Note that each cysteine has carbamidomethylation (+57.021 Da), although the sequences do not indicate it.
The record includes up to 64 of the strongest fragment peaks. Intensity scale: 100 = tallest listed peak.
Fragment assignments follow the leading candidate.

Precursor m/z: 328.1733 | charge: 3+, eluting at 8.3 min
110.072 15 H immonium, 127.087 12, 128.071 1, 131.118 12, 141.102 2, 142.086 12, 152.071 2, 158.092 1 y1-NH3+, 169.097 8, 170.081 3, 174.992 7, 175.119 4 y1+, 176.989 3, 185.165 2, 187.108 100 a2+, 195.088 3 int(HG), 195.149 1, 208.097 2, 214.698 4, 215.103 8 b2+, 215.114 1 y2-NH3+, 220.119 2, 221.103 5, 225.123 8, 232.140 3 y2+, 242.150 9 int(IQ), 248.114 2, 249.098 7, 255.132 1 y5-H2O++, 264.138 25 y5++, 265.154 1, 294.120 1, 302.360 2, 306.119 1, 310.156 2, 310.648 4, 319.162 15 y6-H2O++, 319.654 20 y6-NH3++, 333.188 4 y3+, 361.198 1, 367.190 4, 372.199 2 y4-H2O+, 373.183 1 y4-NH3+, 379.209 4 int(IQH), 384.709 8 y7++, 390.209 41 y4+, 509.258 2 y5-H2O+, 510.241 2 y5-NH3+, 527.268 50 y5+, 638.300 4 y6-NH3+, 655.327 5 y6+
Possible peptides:
1) DVIQHGTGR: 0.99
Modifications: none | Formula: C40H67N15O14 | Calculated monoisotopic mass: 981.4992 Da | Error: -1.1 ppm | Backbone bonds with an ion: 7 of 8 | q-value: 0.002 | Measured neutral mass: 981.498 Da | Residues the ladder does not order: D1-V2

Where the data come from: The sample was prepared from Legionella pneumophila. Proteolytic enzyme: trypsin. Recorded with HCD fragmentation (instrument: Q Exactive).